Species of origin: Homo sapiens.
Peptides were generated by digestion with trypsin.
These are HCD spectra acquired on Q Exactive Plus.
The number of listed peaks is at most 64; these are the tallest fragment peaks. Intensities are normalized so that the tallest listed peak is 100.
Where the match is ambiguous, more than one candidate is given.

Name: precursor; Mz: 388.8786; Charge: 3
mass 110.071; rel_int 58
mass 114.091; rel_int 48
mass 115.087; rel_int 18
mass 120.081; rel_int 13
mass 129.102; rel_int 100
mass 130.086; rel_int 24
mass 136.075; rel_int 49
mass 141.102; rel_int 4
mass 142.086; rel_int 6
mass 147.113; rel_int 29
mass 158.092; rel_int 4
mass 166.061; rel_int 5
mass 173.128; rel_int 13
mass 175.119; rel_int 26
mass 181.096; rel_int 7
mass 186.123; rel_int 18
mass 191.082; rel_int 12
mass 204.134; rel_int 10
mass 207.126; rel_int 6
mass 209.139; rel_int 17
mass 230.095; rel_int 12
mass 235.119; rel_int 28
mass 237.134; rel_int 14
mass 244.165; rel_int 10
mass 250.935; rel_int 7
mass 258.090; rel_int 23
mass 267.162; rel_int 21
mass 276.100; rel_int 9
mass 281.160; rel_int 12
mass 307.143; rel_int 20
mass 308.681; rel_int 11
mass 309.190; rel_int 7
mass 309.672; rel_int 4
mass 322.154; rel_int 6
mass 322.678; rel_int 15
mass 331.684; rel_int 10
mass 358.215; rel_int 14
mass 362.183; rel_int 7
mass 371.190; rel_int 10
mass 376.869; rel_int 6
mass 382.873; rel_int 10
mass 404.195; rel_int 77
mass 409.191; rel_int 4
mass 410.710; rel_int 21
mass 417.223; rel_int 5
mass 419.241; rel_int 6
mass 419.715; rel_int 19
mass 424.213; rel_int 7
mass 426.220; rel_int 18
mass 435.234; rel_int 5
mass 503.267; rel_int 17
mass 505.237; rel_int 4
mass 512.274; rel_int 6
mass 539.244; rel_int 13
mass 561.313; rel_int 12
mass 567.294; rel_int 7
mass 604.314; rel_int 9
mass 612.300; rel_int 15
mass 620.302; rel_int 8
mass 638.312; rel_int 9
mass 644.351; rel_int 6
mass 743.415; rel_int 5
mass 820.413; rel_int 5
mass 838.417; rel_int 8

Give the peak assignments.
147.113 y1 +K; 307.143 y2 +C[+57.0215]; 404.195 y3 +P; 503.267 y4 +V; 604.314 y5 +T; 371.190 y6^2 +H; 838.417 y7 +P; 419.715 y7^2; 512.274 y9^2 +GK; 142.086 b1 +[+27.9949]-I; 561.313 b5; 281.160 b5^2; 331.684 b6^2 +T; 129.102 y1-18; 130.086 y1-17; 362.183 y6-18^2; 820.413 y7-18; 410.710 y7-18^2; 181.096 b2-18; 309.190 b3-18; 644.351 b6-18; 322.678 b6-18^2; 743.415 b7-18; 114.091 a1; 382.873 p-18^3; 186.123 int(GK); 230.095 int(PC[+57.0215]-28); 235.119 int(PH); 258.090 int(PC[+57.0215]); 435.234 int(PHTV); 110.071 immonium H

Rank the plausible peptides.
#1 [+27.9949]-IGKPHTVPC[+57.0215]K (fairly confident)

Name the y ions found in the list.
y1, y2, y3, y4, y5, y6, y7 and y9.

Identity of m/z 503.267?
The peak at m/z 503.267 belongs to y4, i.e. the last 4 residues (VPCK), charge 1+.